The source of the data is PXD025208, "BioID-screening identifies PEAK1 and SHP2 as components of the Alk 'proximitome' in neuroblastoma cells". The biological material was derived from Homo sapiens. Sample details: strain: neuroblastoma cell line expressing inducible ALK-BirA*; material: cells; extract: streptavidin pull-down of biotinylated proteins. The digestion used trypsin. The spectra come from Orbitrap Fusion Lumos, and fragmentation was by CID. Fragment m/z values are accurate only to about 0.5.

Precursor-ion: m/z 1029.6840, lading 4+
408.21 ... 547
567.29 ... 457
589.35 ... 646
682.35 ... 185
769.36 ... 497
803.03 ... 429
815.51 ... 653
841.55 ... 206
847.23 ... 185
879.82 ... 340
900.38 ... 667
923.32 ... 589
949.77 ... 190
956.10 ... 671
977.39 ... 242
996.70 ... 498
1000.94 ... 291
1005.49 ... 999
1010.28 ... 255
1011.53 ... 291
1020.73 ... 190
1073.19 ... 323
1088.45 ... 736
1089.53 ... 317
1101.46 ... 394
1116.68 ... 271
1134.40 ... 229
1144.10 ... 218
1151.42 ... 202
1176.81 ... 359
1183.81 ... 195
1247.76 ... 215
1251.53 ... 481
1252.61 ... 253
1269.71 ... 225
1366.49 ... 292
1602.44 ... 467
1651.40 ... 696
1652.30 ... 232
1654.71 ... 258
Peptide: [+304.2071]-FHPEPYGLEDDQRS[+79.9663]MGYDDLDYGMMSDYGTAR - toss-up, 60%; or [+304.2071]-FHPEPYGLEDDQRSMGY[+79.9663]DDLDYGMMSDYGTAR - long shot, 15%
Positional isomers that this scan does not fully resolve.
Fragment ions for the first candidate:
y5 567.29
y6 682.35
y7 769.36
y8 900.38
y10 1088.45
y11 1251.53
y12 1366.49
y28^2+ 1651.40
y28^3+ 1101.46
y30^3+ 1176.81
b2 589.35
b4 815.51
b4^2+ 408.21
b18^3+ 841.55
b19^3+ 879.82
b21^3+ 956.10
b22^3+ 1010.28
b25^3+ 1116.68
y21-H2O^2+ 1247.76
b19-H3PO4^3+ 847.23
b21-H3PO4^3+ 923.32
b22-H3PO4^3+ 977.39
b23-H3PO4^3+ 996.70
b27-H3PO4^3+ 1151.42
b11^2+ or b17^3+ 803.03
y27^2+ or y28-H3PO4^2+ 1602.44
precursor-H3PO4^4+ 1005.49
y10 iso1 1089.53
y11 iso1 1252.61